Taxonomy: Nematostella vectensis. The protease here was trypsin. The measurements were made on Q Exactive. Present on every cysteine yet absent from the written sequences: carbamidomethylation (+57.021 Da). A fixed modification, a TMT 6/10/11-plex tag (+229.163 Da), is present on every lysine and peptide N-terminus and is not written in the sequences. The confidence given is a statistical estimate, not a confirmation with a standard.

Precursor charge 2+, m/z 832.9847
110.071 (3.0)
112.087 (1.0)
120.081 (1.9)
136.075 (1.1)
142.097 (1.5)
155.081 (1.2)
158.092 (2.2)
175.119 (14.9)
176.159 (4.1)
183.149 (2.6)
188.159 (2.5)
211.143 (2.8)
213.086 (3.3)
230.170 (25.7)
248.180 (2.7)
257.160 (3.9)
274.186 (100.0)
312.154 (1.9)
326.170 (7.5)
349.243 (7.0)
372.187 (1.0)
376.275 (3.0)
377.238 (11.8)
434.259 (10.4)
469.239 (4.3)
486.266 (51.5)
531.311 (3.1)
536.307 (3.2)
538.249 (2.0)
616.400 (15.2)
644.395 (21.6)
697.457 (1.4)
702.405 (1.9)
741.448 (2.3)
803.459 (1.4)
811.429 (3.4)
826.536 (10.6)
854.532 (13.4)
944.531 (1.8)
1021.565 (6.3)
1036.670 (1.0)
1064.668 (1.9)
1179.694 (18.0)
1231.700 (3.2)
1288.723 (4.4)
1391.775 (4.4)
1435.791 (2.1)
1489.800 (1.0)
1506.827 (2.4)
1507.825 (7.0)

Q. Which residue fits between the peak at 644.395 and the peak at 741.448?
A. gap=97.053; residue=proline (P); residue mass=97.053

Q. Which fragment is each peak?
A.
274.186  y2
486.266  y4
230.170  cleaved tag
644.395  b4
1179.694  b9
616.400  a4
175.119  y1
854.532  b6
377.238  b1
826.536  a6
434.259  b2
326.170  PLD internal
349.243  a1
1021.565  y9
1288.723  y12
1391.775  b11
469.239  y4-NH3
257.160  y2-NH3
811.429  y7
213.086  DP internal
536.307  PLPLD internal
1231.700  y11
531.311  b3
211.143  PL internal
183.149  PL-CO internal
741.448  b5
158.092  y1-NH3
538.249  PLDPD internal
120.081  imm(F)
1064.668  b8
312.154  PDV internal
155.081  GP internal
1036.670  a8
112.087  imm(R-NH3)
372.187  y3-NH3

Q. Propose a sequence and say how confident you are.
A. FGPLPLPLDPDVR
Match probability: 99%
Runners-up: none in contention

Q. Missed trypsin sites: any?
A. Missed sites: 0.